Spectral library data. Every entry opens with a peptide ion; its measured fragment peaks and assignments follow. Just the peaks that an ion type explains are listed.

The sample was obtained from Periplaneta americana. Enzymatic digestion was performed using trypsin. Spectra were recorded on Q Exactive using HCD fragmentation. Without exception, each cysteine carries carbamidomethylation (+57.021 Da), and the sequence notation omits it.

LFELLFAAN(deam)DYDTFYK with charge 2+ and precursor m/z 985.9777
120.08 29 immonium F
129.10 13 y1-H2O
147.11 7 y1
227.17 9 int. LL
233.17 36 a2
261.16 76 b2
277.12 14 int. FE
374.24 8 int. LLF
390.20 100 b3
475.29 13 a4
503.29 41 b4
558.29 33 y4
673.31 10 y5
836.38 12 y6
951.39 16 y7
1066.44 53 y8
1137.46 44 y9
1208.51 56 y10
1355.59 62 y11
1468.66 17 y12
Match confidence: almost certain

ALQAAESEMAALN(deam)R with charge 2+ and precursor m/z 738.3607
101.07 62 immonium Q
102.06 6 immonium E
157.13 50 a2
172.11 7 int. QA-CO
175.12 45 y1
185.13 28 b2
200.10 8 int. QA
242.15 10 int. LQ
290.15 59 y2
313.19 52 b3
384.22 12 b4
403.23 11 y3
474.27 27 y4
545.30 34 y5
637.29 28 y12-H2O²⁺
676.34 32 y6
805.39 20 y7
892.43 89 y8
1021.46 67 y9
1092.50 100 y10
1163.54 87 y11
Match confidence: almost certain